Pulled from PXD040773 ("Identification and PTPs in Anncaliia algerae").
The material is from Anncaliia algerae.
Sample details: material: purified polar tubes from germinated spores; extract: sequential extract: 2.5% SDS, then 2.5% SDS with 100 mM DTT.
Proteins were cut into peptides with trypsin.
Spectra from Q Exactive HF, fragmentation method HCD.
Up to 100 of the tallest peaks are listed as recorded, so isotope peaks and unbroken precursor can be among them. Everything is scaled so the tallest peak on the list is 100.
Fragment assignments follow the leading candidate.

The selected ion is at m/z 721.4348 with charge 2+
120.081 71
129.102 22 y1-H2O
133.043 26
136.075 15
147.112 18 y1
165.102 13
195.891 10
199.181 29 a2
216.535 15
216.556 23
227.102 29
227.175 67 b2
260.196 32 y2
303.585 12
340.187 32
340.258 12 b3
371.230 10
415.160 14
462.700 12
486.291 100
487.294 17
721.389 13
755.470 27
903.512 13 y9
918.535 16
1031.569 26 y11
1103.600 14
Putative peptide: ILIAGAGGLSSEILK - 0.90
Theoretical neutral mass: 1440.8552 Da; Precursor mass error: -0.1 ppm; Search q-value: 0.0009; Residues whose order the peaks leave open: G5-A6, G7-I13